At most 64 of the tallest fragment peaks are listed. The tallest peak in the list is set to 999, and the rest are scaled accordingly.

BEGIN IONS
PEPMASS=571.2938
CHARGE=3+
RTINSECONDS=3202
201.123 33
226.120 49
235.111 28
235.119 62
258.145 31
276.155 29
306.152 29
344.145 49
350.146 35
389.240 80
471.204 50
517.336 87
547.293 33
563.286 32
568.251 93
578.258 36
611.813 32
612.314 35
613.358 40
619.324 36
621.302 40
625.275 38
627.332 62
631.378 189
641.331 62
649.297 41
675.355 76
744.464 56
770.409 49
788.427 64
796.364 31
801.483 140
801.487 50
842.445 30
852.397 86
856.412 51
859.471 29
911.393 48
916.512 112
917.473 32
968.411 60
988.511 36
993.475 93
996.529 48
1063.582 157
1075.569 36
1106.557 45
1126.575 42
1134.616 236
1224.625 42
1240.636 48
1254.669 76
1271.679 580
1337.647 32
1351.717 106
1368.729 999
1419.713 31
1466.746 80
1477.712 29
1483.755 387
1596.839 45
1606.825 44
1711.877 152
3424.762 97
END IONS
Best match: DIDPHAFDGLNKLEK
Assignment confidence: 0.99
Elemental formula: C76H118N20O25 | Monoisotopic mass: 1710.8577 Da | Precursor error: +1.1 ppm
Ions assigned:
201.123,a2
235.119,int(PH)
258.145,y2-H2O
276.155,y2
344.145,b3
350.146,int(DPH)
389.240,y3
517.336,y4
568.251,int(PHAFD)
578.258,b5
621.302,a6
625.275,int(PHAFDG)
627.332,y11-H2O 2+
631.378,y5
649.297,b6
744.464,y6
796.364,b7
801.483,y7
911.393,b8
916.512,y8
968.411,b9
1063.582,y9
1134.616,y10
1271.679,y11
1368.729,y12
1483.755,y13
1596.839,y14
1711.877,parent

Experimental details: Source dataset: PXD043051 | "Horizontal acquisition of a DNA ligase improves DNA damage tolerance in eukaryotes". The sample derives from Adineta vaga. The sample: material: whole animal soluble protein extract. The protease here was trypsin. Acquired on timsTOF Pro.